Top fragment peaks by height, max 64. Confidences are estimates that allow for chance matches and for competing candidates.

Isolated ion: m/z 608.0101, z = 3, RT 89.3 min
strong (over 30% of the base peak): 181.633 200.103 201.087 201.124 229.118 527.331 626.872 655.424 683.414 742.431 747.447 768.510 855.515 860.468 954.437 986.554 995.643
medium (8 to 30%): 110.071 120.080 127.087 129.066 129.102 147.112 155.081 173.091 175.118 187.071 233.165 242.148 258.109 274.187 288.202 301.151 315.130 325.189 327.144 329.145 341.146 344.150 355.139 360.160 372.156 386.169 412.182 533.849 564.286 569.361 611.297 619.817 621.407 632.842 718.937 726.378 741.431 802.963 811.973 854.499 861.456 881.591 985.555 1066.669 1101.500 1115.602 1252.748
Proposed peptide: GAAEGAIDAANILKPALAR, 99%
Chemical formula: C79H136N24O25
Intensity explained: 56%
Backbone bonds with an ion: 14 of 18
Precursor neutral mass: 1821.008 Da
Specificity: one end was not made by the enzyme
Annotation: 129.066 b(2), 173.091 int AE-CO, 175.118 y(1), 187.071 int EG, 200.103 b(3), 201.087 int AE, 201.124 int ID-CO, 229.118 int ID, 242.148 int GAI, 258.109 int AEG, 301.151 a(4), 329.145 b(4), 386.169 b(5), 527.331 y(5), 533.849 y(10)++, 569.361 y(11)++, 626.872 y(12)++, 655.424 y(6), 683.414 y(13)++, 718.937 y(14)++, 747.447 y(15)++, 768.510 y(7), 802.963 y(16)-H2O++, 811.973 y(16)++, 881.591 y(8), 995.643 y(9), 1066.669 y(10), 1252.748 y(12)

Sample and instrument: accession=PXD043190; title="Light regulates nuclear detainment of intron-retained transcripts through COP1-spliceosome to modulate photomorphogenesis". Organism: Arabidopsis thaliana. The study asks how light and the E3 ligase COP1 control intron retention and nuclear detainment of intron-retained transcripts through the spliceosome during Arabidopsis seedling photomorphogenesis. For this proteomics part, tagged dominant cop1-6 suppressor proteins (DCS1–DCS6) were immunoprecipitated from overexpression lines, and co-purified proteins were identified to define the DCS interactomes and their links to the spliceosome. Recorded for this sample: genotype: DCS2 overexpression (YFP tag); treatment: immunoprecipitation bait DCS2 (YFP tag). The digesting enzyme was trypsin. Tandem mass spectra were obtained on Orbitrap Fusion by means of HCD fragmentation.